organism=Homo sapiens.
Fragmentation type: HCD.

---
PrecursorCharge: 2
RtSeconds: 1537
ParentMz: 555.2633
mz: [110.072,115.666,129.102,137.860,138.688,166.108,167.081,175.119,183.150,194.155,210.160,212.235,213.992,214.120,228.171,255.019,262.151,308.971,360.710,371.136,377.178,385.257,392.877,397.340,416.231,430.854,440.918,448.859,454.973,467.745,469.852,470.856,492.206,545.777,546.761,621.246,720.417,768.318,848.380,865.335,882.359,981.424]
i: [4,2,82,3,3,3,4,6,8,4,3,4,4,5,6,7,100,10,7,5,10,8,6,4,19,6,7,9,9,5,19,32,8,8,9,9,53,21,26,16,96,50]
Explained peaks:
- 175.119: y(1)
- 210.160: b(2)-18
- 214.120: int VN
- 228.171: b(2)
- 262.151: y(2)
- 377.178: y(3)
- 492.206: y(4)
- 621.246: y(5)
- 768.318: y(6)
- 848.380: b(7)
- 865.335: y(7)-17
- 882.359: y(7)
- 981.424: y(8)
Proposed sequence: KVNFEDDSR
Confidence: 99%
PTMs: none
Calculated monoisotopic mass: 1108.5149 Da
Explained intensity: 51%
Backbone bonds with an ion: 8 of 8
From protein: Protein transport protein Sec31A (SEC31A, O94979)
Precursor neutral mass: 1108.512 Da